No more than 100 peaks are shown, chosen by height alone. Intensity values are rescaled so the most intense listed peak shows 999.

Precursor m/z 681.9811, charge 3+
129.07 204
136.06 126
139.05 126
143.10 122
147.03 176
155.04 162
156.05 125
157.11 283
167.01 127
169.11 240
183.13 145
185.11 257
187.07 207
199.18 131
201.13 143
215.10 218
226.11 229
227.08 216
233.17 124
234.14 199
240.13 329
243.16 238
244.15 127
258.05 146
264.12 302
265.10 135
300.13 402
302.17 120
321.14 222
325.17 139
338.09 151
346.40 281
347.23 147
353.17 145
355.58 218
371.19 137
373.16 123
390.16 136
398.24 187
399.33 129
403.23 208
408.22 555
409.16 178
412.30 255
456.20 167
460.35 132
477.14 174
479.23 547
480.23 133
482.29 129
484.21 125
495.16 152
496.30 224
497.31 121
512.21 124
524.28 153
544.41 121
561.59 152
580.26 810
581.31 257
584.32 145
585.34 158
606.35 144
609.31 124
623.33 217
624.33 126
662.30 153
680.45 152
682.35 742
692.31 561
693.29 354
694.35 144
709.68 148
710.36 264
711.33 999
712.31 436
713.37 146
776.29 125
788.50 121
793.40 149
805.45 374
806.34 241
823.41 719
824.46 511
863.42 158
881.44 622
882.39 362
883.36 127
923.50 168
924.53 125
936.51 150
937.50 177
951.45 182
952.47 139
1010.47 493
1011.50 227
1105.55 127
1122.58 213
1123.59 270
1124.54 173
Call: S[Phospho]PPSGSQSLLEGIMTASSSK (weak, 45%); or SPPSGS[Phospho]QSLLEGIMTASSSK (very weak, 25%); or SPPSGSQS[Phospho]LLEGIMTASSSK (very weak, 15%); or SPPS[Phospho]GSQSLLEGIMTASSSK (very weak, 10%)
The site of the modification is ambiguous.
Organism: Mus musculus | Observed mass: 2042.921 Da
Labelled peaks under the best match: 129.07 y1-H2O | 147.03 y1 | 234.14 y2 | 240.13 y5++ | 264.12 b3-H3PO4 | 321.14 y3 | 390.16 y4-H2O | 408.22 y4 | 409.16 y4 isotope | 479.23 y5 | 480.23 y5 isotope | 580.26 y6 | 581.31 y6 isotope | 623.33 b7-H3PO4 | 662.30 y13++ | 711.33 y7 | 712.31 y7 isotope | 823.41 b9-H3PO4 | 824.46 y8 | 863.42 y9-H2O | 881.44 y9 | 882.39 y9 isotope | 936.51 b10-H3PO4 | 1010.47 y10 | 1011.50 y10 isotope | 1122.58 b12-H3PO4 | 1123.59 y11 | 1124.54 y11 isotope

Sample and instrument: The sample analysed here came from Mus musculus. Instrument: Orbitrap Fusion Lumos. Fragment tolerance: 0.5 m/z.